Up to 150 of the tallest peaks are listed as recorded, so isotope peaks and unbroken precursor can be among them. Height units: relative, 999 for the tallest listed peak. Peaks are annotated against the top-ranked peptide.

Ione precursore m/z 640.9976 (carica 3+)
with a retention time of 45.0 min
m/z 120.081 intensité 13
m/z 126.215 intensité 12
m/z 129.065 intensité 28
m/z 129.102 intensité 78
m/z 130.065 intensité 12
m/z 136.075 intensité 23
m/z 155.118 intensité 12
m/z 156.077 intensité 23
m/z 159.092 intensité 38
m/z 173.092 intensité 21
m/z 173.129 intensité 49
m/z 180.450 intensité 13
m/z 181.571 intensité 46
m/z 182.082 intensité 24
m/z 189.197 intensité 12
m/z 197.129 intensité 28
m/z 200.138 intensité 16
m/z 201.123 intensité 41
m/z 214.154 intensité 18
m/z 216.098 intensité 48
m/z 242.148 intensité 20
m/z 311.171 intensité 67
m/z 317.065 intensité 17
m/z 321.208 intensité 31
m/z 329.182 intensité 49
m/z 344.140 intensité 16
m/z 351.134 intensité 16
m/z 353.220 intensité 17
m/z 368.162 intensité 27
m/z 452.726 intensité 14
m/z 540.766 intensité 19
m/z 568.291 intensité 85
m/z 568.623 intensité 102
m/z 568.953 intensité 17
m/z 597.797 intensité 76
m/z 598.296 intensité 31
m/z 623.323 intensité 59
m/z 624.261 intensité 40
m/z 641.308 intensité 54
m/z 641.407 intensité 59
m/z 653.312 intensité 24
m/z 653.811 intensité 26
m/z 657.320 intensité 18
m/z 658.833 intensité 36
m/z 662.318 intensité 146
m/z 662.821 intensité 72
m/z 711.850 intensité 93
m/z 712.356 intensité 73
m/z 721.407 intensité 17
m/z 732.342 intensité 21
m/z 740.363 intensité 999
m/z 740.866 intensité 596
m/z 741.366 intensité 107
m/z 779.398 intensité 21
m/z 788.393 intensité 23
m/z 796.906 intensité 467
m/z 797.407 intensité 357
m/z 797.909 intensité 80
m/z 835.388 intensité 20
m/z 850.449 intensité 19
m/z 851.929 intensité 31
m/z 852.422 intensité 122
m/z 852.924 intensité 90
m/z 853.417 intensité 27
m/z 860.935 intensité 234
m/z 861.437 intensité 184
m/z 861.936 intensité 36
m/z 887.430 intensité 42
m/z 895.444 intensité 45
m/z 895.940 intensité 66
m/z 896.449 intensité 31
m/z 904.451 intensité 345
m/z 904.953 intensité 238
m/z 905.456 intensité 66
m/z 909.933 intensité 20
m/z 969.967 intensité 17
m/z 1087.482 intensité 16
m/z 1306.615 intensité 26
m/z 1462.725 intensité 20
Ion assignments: 182.082 [y1 +Y]; 721.407 [y5]; 850.449 [y6 +E]; 597.797 [y9^2 +NTE]; 662.318 [y10^2 +E]; 711.850 [y11^2 +V]; 740.363 [y12^2 +G]; 796.906 [y13^2 +I]; 860.935 [y14^2 +Q]; 904.451 [y15^2 +S]; 201.123 [b2 +LS]; 329.182 [b3 +Q]; 1306.615 [y10-NH3]; 653.312 [y10-H2O^2]; 653.811 [y10-NH3^2]; 788.393 [y13-NH3^2]; 851.929 [y14-H2O^2]; 852.422 [y14-NH3^2]; 895.444 [y15-H2O^2]; 895.940 [y15-NH3^2]; 311.171 [b3-H2O]; 173.129 [a2]; 214.154 [internal QI-CO]; 216.098 [internal SQ]; 242.148 [internal QI]; 136.075 [imm. Y]; 598.296 [y9^2 isotope]; 662.821 [y10^2 isotope]; 712.356 [y11^2 isotope]; 740.866 [y12^2 isotope]; 741.366 [y12^2 2nd isotope]; 797.407 [y13^2 isotope]; 797.909 [y13^2 2nd isotope]; 852.924 [y14-NH3^2 isotope]; 861.437 [y14^2 isotope]; 861.936 [y14^2 2nd isotope]; 896.449 [y15-NH3^2 isotope]; 904.953 [y15^2 isotope]; 905.456 [y15^2 2nd isotope]
Putative peptide: LSQIGVENTEENRRLY (0.99)
Calculated monoisotopic mass: 1919.9701 Da | Matched intensity: 81% | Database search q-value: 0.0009 | Source protein: Fructose-bisphosphate aldolase C (ALDOC, P09972) | Location: 44-59 | Taxon: Homo sapiens | Measured neutral mass: 1919.971 Da

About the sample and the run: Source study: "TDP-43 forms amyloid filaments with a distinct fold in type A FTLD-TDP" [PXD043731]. Taxon: Homo sapiens. Protease for the digest: chymotrypsin. How were the spectra acquired? On Orbitrap Eclipse, using HCD.